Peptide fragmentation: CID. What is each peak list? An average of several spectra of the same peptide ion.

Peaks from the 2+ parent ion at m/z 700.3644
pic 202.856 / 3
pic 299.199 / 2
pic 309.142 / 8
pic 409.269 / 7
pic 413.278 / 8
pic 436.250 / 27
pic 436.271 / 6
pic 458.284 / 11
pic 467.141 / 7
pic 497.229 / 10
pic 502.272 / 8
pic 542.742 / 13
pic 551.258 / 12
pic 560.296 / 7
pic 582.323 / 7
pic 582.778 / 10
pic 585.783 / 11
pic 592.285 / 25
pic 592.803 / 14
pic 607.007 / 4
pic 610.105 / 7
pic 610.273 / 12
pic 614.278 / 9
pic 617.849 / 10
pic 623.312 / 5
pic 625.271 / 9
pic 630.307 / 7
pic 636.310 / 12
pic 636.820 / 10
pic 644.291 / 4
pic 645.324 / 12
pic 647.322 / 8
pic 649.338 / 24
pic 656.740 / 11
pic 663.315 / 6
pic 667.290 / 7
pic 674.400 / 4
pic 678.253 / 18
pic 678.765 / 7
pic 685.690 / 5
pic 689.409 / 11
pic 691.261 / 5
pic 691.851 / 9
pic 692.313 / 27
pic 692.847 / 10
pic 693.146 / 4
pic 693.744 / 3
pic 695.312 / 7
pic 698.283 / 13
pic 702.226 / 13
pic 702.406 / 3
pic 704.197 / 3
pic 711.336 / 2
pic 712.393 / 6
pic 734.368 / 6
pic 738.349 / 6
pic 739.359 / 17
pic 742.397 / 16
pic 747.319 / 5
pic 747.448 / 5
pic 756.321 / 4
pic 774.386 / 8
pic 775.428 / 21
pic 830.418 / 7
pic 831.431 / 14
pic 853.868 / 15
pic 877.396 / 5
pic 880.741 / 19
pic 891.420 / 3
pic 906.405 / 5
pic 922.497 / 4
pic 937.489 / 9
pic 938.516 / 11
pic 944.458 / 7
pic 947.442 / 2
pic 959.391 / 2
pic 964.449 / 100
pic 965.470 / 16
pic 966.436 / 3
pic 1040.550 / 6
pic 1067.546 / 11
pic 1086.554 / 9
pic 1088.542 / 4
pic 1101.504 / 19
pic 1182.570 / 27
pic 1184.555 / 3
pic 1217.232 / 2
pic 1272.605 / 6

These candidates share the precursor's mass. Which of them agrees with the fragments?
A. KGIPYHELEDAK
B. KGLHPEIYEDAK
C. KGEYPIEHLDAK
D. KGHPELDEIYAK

B; KGLHPEIYEDAK.

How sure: very high
Peak labels:
  625.271 y5
  738.349 y6
  964.449 y8
  1101.504 y9
  551.258 y9^2
  636.310 y11^2
  299.199 b3
  436.271 b4
  775.428 b7
  938.516 b8
  1067.546 b9
  1182.570 b10
  947.442 y8-17
  542.742 y9-17^2
  645.324 b6-17
  582.778 b10-18^2
  747.448 a7
  691.851 prec-17^2
  747.319 PEIYED internal
  636.820 y11^2 M+1